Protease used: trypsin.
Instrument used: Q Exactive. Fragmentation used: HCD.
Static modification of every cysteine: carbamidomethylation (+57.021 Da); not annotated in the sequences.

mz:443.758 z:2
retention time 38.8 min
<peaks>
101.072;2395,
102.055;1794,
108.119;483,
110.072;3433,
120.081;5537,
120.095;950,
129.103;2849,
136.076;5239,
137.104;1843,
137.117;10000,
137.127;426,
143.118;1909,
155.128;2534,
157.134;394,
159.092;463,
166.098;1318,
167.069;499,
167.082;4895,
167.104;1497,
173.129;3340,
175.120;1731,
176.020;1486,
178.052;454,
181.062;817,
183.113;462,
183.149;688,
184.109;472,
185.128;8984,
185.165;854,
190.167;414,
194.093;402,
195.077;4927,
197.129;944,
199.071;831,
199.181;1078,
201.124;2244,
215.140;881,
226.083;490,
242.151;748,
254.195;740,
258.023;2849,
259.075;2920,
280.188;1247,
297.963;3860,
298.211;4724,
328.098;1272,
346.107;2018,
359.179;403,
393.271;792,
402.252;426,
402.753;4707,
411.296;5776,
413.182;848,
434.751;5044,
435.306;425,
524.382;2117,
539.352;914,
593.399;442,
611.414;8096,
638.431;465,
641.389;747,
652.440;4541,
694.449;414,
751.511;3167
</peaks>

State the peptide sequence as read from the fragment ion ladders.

The precursor's neutral mass is 885.501 Da, given m/z 443.758 and charge 2+.

y series, reading in from the C-terminus, initial value water plus a proton (19.018):
y1 185.128: +166.110 = R(+10.01)
y2 298.211: +113.083 = L/I
y3 411.296: +113.085 = L/I
y4 524.382: +113.086 = L/I
y5 611.414: +87.032 = S
From the final y ion to the whole peptide (MH+): 275.09 = a gap that could be M(+15.99) + Q

What the steps support is <gap 275.09>SLLLR(+10); they leave the rest open. Each L may be isoleucine.

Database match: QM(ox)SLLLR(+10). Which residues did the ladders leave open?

Gap 275.09 -> QM(ox) (275.094)
The peptide's calculated mass is 885.498 Da.

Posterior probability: 99%
Peaks accounted for: 185.128: y1, 611.414: y5, 411.296: y3, 434.751: precursor-H2O 2+, 298.211: y2, 259.075: b2-NH3, 101.072: a1, 524.382: y4, 346.107: b3-NH3, 593.399: y5-H2O, 694.449: y6-CH4SO